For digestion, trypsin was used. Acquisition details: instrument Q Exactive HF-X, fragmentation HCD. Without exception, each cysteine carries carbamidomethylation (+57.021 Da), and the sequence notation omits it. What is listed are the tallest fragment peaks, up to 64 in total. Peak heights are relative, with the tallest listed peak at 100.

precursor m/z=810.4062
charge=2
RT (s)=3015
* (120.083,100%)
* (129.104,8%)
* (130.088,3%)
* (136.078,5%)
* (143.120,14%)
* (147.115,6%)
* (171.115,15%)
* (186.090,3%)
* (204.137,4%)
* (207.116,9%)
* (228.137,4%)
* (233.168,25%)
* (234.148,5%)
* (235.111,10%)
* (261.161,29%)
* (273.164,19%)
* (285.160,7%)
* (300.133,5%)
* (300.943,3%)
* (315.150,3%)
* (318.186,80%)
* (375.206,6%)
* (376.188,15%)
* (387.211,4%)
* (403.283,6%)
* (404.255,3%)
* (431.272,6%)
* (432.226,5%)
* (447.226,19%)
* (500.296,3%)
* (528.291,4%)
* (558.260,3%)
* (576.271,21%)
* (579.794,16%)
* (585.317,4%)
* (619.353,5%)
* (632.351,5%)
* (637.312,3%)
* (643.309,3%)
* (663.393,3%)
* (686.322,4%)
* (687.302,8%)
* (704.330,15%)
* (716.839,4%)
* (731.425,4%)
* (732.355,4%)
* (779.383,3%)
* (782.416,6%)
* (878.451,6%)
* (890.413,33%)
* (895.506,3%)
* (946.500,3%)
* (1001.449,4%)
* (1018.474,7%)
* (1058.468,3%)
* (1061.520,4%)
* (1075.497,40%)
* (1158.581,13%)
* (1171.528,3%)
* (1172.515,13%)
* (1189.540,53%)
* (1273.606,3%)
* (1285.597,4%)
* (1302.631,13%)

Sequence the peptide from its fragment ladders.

With m/z 810.4062 and charge 2+, the precursor has a neutral mass of 1618.798 Da.

y series, read from the C-terminus, beginning at water plus a proton (19.018):
y1 147.115: +128.097 = K
y2 204.137: +57.022 = G
y3 261.161: +57.024 = G
y4 376.188: +115.027 = D
y5 447.226: +71.038 = A
y6 576.271: +129.045 = E
y7 704.330: +128.059 = Q
y8 890.413: +186.083 = W
y9 1018.474: +128.061 = Q
y10 1075.497: +57.023 = G
y11 1189.540: +114.043 = N
y12 1302.631: +113.091 = L/I
Step from the last y ion to MH+: 317.17 = a stretch that the mass alone does not identify

b ladder as read from the N-terminus, with a proton (1.007) as the base:
b2 171.115: +170.108 = perhaps A + V, or G + L/I (order unknown)
b3 318.186: +147.071 = F
b4 431.272: +113.086 = L/I

These steps get as far as <170.108>FLNGQWQEADGGK, leaving the gaps open. L = Leu or Ile.

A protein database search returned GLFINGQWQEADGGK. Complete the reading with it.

GL accounts for the 170.108 gap (calc. 170.106).
Calculated mass 1618.774 Da; observed 1618.798 Da.

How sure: confident
Annotated peaks: imm(F) = 120.083 | y1-H2O = 129.104 | y1-NH3 = 130.088 | a2 = 143.120 | y1 = 147.115 | b2 = 171.115 | int. GQ = 186.090 | y2 = 204.137 | int. IN = 228.137 | y3 = 261.161 | int. ING = 285.160 | int. NGQ = 300.133 | int. QW = 315.150 | b3 = 318.186 | int. FIN = 375.206 | y4 = 376.188 | b4 = 431.272 | y5 = 447.226 | b5-NH3 = 528.291 | y6-H2O = 558.260 | y6 = 576.271 | b6-NH3 = 585.317 | y12-NH3++ = 643.309 | y7-H2O = 686.322 | y7-NH3 = 687.302 | y7 = 704.330 | y13-NH3++ = 716.839 | y8 = 890.413 | y9-NH3 = 1001.449 | y9 = 1018.474 | y10-NH3 = 1058.468 | y10 = 1075.497 | y11-H2O = 1171.528 | y11-NH3 = 1172.515 | y11 = 1189.540 | y12-NH3 = 1285.597 | y12 = 1302.631
Probable co-eluting peptide: KFDAAVVANADNTSELYSQAVSK (3+), giving y2 = 234.148 | y4 = 404.255 | y6 = 619.353 | b6 = 632.351 | y7 = 782.416 | y8 = 895.506